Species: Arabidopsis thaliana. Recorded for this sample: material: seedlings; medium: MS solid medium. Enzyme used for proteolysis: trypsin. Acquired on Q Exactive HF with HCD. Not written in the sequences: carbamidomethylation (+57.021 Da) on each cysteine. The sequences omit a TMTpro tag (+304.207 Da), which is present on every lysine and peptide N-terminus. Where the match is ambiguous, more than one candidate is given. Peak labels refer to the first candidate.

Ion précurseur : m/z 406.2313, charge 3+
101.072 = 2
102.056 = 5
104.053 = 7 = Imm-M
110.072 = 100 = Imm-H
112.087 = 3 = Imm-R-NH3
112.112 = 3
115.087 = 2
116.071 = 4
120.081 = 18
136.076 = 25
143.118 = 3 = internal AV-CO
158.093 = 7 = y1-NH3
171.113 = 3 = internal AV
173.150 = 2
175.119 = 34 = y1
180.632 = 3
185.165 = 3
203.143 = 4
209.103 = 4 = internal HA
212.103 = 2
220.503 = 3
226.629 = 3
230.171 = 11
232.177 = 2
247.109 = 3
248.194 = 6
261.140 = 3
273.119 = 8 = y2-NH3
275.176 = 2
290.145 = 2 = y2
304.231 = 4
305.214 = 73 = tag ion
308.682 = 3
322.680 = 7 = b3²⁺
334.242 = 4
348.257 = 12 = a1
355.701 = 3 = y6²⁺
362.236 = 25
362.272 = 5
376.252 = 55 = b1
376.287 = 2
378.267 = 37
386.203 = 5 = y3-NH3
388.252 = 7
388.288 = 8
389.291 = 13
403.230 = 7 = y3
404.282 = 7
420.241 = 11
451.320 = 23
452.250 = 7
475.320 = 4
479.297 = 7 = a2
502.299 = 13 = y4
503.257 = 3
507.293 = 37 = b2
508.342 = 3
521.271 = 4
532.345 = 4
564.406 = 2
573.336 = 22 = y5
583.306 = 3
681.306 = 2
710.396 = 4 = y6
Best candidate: AMHAVIDR
Chance of being right: 0.99
PTMs: only the fixed ones
Share of listed intensity explained: 59%
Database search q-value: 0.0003
Observed mass: 1215.672 Da
Residues the ladder does not order: none